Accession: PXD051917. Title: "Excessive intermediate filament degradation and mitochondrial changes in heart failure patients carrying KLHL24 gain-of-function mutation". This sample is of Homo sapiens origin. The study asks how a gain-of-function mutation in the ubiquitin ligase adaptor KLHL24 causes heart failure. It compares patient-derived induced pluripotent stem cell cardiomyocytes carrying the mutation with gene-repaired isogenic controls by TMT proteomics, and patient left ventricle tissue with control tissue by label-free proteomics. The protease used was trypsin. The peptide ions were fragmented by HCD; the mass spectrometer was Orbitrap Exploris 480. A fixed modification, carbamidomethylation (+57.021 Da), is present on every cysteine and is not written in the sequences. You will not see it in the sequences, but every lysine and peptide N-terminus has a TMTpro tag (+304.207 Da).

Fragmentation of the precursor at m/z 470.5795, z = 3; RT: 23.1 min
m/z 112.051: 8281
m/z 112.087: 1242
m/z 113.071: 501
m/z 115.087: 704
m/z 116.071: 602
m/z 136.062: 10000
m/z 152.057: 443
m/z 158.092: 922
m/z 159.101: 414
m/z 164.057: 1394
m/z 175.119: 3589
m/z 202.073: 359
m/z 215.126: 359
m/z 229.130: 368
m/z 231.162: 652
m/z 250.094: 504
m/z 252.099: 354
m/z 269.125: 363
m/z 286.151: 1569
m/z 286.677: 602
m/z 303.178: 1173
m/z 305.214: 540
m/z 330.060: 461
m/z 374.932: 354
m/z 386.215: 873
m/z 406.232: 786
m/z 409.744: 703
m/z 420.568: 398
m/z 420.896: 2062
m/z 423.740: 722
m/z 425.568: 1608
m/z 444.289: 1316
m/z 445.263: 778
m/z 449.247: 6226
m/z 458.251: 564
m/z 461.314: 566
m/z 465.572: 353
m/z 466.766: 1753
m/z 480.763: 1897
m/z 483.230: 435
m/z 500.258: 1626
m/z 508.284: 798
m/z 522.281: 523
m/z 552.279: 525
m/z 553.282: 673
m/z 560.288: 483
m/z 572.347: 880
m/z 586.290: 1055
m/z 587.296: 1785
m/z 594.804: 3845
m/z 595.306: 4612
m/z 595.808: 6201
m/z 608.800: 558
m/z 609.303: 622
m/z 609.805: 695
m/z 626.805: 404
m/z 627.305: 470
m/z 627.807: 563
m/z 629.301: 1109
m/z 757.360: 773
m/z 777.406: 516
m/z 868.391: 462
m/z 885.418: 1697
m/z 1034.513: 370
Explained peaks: 112.087 (imm. R-NH3), 158.092 (y1-NH3), 175.119 (y1), 231.162 (b1 2+), 286.151 (y2-NH3), 286.677 (b2-NH3 2+), 303.178 (y2), 305.214 (whole tag), 386.215 (y3-CH4SO), 423.740 (b4 2+), 449.247 (parent-CH4SO 3+), 461.314 (b1), 480.763 (b5 2+), 500.258 (y4-CH4SO), 572.347 (b2-NH3), 609.303 (b7-H2O 2+), 609.805 (b7-H2O 2+ M+1), 629.301 (y5-CH4SO), 757.360 (y6-CH4SO), 885.418 (y7-CH4SO)
Plausible peptides:
1. RQQENM(+15.99)QR 99%
Formula: C49[13C]7H97N19[15N]2O19S | Precursor mass error: +0.1 ppm | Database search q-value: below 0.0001 | Measured neutral mass: 1408.717 Da | Order not shown by the fragments: Q2-E4